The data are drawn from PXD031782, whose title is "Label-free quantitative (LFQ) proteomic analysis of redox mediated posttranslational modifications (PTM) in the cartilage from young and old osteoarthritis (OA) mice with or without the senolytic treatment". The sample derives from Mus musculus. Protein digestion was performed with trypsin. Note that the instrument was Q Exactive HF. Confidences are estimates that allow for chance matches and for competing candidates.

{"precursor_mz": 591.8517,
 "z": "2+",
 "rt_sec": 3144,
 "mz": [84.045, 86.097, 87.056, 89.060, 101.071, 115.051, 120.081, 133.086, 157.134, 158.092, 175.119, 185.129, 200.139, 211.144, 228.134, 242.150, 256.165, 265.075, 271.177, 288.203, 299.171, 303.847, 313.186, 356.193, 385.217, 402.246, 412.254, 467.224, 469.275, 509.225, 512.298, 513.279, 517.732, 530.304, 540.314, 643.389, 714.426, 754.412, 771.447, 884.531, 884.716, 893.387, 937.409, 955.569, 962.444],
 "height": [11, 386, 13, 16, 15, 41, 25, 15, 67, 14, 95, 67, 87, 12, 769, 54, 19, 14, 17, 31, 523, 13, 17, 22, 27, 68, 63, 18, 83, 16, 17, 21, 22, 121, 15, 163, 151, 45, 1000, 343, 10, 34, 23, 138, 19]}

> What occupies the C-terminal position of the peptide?
That is arginine (R).

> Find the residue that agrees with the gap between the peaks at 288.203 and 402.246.
The two peaks differ by 114.043; this matches asparagine (N), residue mass 114.043.

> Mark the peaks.
y(1)+ +R (175.119); y(2)+ +I (288.203); y(3)+ +N (402.246); y(4)+ +Q (530.304); y(5)+ +L (643.389); y(6)+ +A (714.426); y(7)+ +G (771.447); y(8)+ +L (884.531); y(9)+ +A (955.569); b(1)+ +[+43.0058]-A (115.051); b(2)+ +L (228.134); b(3)+ +A (299.171); b(4)+ +L (412.254); b(5)+ +G (469.275); b(6)+ +A (540.314); y(1)-NH3+ (158.092); y(3)-NH3+ (385.217); y(4)-NH3+ (513.279); a(1)+ (87.056); a(2)+ (200.139); a(3)+ (271.177); internal LA-CO (157.134); internal LA (185.129); internal LQ (242.150); internal ALQ (313.186); internal LQN (356.193); imm Q-NH3 (84.045); imm L/I (86.097); imm Q (101.071)

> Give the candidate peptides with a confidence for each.
  [+43.0058]-ALALGALQNIR 0.90